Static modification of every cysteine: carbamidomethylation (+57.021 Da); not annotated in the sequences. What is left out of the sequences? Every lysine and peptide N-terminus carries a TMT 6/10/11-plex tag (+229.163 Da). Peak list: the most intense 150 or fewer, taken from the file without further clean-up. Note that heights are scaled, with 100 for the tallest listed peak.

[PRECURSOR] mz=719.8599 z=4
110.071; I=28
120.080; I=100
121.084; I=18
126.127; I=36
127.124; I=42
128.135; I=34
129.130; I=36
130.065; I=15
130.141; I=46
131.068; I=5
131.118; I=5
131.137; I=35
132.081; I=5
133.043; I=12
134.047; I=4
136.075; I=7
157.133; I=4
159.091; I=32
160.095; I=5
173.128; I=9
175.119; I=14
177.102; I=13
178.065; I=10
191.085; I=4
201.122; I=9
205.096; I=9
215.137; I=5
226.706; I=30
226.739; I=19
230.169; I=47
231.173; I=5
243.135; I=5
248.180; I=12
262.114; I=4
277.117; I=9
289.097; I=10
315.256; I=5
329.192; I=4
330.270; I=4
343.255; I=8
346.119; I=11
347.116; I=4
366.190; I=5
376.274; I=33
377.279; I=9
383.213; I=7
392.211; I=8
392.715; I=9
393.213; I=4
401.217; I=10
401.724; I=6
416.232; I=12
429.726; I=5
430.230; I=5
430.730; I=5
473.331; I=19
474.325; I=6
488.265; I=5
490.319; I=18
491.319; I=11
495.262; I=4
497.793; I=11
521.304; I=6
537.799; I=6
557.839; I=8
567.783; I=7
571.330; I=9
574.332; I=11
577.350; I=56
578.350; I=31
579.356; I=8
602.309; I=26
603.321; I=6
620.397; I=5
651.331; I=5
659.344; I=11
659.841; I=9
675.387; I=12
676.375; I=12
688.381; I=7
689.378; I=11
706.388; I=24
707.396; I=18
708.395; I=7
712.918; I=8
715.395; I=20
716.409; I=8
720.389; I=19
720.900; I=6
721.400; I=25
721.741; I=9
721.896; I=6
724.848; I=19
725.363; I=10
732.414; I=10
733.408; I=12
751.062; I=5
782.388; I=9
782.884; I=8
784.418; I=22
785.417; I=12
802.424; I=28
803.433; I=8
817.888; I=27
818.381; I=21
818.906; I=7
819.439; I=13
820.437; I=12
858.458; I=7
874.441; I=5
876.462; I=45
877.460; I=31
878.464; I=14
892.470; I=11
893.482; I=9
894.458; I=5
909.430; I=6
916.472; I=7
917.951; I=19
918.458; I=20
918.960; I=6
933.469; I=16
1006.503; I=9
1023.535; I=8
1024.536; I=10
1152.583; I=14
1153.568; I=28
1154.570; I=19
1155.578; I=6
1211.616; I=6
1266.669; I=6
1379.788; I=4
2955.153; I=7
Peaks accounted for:
mz,ion
120.080,imm(F)
121.084,imm(F) iso1
126.127,reporter ion
127.124,reporter ion
128.135,reporter ion
129.130,reporter ion
130.141,reporter ion
131.137,reporter ion
133.043,imm(C(cam))
159.091,imm(W)
160.095,imm(W) iso1
230.169,tag ion
231.173,tag ion iso1
315.256,a(1)
343.255,b(1)
346.119,CQG internal
347.116,CQG internal iso1
376.274,y(1)
377.279,y(1) iso1
490.319,y(2)
491.319,y(2) iso1
574.332,b(4)
577.350,y(3)
578.350,y(3) iso1
579.356,y(3) iso2
675.387,b(5)
688.381,y(4)-H2O
689.378,y(4)-NH3
706.388,y(4)
707.396,y(4) iso1
708.395,y(4) iso2
732.414,b(6)
819.439,b(7)
820.437,b(7) iso1
858.458,b(8)-H2O
876.462,b(8)
877.460,b(8) iso1
878.464,b(8) iso2
892.470,y(5)
893.482,y(5) iso1
1006.503,y(6)
1023.535,b(9)
1024.536,b(9) iso1
1152.583,b(10)
1153.568,y(7)
1154.570,y(7) iso1
1155.578,y(7) iso2
Plausible peptides:
- ISSGTGSGFEILCQGFNWESNK, 0.99
Modified residues: only the fixed ones
Molecular formula: C121[13C]8H196N30[15N]2O40S
Precursor error: -3.9 ppm
Cleavages seen: 15 of 21
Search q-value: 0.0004
Precursor neutral mass: 2875.410 Da

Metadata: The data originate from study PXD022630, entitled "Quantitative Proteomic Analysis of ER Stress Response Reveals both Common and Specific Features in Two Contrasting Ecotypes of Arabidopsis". Taxonomy: Arabidopsis thaliana. Sample details: material: whole seedlings. Protease used: trypsin. Setup: Q Exactive, HCD.